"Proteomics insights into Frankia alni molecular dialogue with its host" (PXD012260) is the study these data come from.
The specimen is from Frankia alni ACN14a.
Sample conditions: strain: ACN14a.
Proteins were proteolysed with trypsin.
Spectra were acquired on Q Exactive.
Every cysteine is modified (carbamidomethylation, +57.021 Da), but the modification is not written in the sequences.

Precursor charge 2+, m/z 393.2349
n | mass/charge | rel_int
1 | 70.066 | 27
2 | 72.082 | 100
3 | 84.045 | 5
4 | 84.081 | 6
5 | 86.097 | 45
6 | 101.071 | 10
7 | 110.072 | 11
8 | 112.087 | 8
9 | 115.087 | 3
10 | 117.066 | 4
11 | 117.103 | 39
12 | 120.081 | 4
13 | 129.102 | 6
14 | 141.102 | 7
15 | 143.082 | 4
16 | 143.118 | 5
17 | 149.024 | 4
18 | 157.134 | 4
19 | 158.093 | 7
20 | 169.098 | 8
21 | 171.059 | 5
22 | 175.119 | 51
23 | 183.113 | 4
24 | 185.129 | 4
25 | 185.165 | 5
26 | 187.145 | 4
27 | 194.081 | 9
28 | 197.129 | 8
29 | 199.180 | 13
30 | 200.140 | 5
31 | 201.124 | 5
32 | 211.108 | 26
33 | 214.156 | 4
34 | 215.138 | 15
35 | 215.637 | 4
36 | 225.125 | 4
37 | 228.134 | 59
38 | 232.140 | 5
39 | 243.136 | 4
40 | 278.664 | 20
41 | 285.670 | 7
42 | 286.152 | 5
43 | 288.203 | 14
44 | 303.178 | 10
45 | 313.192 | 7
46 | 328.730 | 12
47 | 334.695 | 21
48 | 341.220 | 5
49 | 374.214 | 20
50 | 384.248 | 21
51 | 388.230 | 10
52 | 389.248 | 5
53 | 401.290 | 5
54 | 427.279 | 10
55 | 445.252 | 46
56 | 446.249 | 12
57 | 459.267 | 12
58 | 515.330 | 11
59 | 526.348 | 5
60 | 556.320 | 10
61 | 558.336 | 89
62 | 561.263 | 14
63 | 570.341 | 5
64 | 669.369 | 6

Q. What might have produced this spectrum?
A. VQLAAAGR
Confidence in the match: almost certain, 99%

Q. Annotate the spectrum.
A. immonium V = 72.082, immonium Q-NH3 = 84.045, immonium L/I = 86.097, immonium Q = 101.071, immonium R-NH3 = 112.087, int. AA-CO = 115.087, int. AA = 143.082, int. LA-CO = 157.134, y1-NH3 = 158.093, y1 = 175.119, int. LA = 185.129, a2 = 200.140, b2-NH3 = 211.108, b2 = 228.134, y2 = 232.140, y3-NH3 = 286.152, y3 = 303.178, b3 = 341.220, y4 = 374.214, y5 = 445.252, y6 = 558.336, y7-NH3 = 669.369

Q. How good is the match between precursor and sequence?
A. The error is -0.4 ppm, given a calculated m/z of 393.2350.

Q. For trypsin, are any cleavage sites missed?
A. No.

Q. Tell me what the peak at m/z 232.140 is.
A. It is y2 at m/z 232.140: the last 2 residues (GR), charge 1+.